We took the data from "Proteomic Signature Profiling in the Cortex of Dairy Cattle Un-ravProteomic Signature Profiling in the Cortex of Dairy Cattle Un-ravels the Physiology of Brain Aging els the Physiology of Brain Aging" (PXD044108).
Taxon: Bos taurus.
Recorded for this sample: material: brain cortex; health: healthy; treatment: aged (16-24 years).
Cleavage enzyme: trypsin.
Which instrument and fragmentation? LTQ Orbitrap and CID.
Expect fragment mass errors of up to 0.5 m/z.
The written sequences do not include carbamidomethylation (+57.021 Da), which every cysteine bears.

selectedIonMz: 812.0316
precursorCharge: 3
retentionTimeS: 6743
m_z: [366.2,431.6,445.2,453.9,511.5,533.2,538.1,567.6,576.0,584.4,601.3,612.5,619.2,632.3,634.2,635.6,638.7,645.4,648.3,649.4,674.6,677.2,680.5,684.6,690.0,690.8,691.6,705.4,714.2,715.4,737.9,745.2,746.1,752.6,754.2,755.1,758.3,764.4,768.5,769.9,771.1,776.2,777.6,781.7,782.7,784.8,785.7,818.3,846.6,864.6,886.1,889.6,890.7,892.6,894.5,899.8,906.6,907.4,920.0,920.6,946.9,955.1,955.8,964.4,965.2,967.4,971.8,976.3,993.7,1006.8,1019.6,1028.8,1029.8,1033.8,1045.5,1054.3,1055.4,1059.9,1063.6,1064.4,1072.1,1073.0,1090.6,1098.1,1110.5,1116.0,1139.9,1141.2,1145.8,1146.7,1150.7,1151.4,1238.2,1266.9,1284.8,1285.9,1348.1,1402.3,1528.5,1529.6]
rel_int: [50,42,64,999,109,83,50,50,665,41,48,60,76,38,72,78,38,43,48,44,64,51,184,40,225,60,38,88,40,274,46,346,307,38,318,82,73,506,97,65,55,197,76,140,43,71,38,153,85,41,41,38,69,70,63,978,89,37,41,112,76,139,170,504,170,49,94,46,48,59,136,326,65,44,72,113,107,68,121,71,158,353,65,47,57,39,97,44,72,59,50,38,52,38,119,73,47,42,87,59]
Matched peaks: y_7 906.6 | y_7^2 453.9 | y_8^2 511.5 | y_9 1150.7 | y_9^2 576.0 | y_11^2 690.0 | y_13^2 818.3 | y_14^2 899.8 | y_15^2 964.4 | y_16^2 1028.8 | y_17^2 1072.1 | y_17^3 715.4 | b_13 1528.5 | b_16^2 892.6 | y_5-NH3 705.4 | y_6-NH3 776.2 | y_15-H2O^2 955.1 | y_16-H2O^2 1019.6 | b_6-H2O 619.2 | y_12^2 or b_19^3 754.2 | y_18^3 or b_13^2 764.4 | b_13+i 1529.6
Ranked matches:
* GSFSEEYKQLDEDLAACCRR 0.99
Chemical formula: C100H156N30O37S2
Species: Bos taurus
Measured neutral mass: 2433.073 Da
Residues the ladder does not order: G1-F3, K8-Q9, L10-D11, L14-A16, C17-R20